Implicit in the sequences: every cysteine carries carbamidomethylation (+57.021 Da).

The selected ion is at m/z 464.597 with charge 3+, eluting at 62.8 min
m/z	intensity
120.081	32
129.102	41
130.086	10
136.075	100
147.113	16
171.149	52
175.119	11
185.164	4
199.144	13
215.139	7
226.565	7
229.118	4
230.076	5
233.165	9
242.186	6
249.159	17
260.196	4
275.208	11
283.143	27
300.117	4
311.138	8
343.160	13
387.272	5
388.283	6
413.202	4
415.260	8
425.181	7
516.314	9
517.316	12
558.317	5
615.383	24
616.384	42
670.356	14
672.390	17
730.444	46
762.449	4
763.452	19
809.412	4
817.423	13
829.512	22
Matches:
1. YISDLKPSDILK (confidence 90%)
PTMs: none | Chemical formula: C64H106N14O20 | Monoisotopic mass: 1390.7708 Da | Matched intensity: 34% | Taxon: Fervidobacterium pennivorans
Marked peaks: 129.102 is y1-H2O, 130.086 is y1-NH3, 136.075 is imm Y, 147.113 is y1, 242.186 is y2-H2O, 249.159 is a2, 260.196 is y2, 300.117 is int(PSD), 413.202 is int(PSDI), 558.317 is y10++, 672.390 is y6
Probably mixed in: YFVELVR, 2+, precursor 463.26. Ions: 175.119 is y1, 311.138 is b2, 387.272 is y3, 516.314 is y4, 615.383 is y5, 762.449 is y6

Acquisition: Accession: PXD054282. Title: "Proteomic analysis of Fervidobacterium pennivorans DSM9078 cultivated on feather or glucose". Organism(s): Fervidobacterium pennivorans DSM 9078. Experimental condition: strain: DSM 9078; genome: CP003260. Digestion enzyme: trypsin. Note that the instrument was Orbitrap Exploris 480.